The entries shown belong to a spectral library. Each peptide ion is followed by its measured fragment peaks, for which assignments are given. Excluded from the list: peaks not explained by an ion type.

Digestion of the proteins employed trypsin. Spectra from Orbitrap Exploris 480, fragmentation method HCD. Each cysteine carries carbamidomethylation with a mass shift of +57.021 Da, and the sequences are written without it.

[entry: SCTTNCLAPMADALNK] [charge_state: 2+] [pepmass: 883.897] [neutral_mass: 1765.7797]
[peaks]
129.101 ... 465 "y1-H2O", 147.112 ... 218 "y1", 248.068 ... 358 "b2", 258.106 ... 291 "internal ADA", 261.155 ... 211 "y2", 374.235 ... 139 "y3", 415.159 ... 184 "internal PMAD", 445.275 ... 215 "y4",
486.197 ... 218 "internal PMADA", 631.338 ... 170 "y6", 859.427 ... 999 "y8", 930.463 ... 492 "y9", 1043.556 ... 217 "y10", 1203.569 ... 158 "y11"
$$$$
How sure: confident

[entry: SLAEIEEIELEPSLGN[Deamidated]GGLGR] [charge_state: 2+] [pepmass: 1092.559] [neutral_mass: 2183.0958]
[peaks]
173.127 ... 101 "a2", 175.118 ... 122 "y1", 201.085 ... 138 "internal AE", 201.122 ... 194 "b2", 215.137 ... 78 "internal EI-CO", 243.133 ... 112 "internal EI", 272.159 ... 79 "b3", 372.172 ... 96 "internal EIE",
383.187 ... 84 "b4-H2O", 401.202 ... 204 "b4", 459.264 ... 496 "y5", 496.270 ... 86 "b5-H2O", 514.281 ... 79 "b5", 631.305 ... 114 "y7", 643.323 ... 101 "b6", 754.355 ... 113 "b7-H2O",
772.360 ... 156 "b7", 885.443 ... 81 "b8", 928.475 ... 999 "y10", 1039.498 ... 102 "y11-H2O", 1057.519 ... 325 "y11", 1170.605 ... 290 "y12", 1299.639 ... 321 "y13", 1412.716 ... 135 "y14",
1541.747 ... 85 "y15", 1670.814 ... 122 "y16"
$$$$
How sure: confident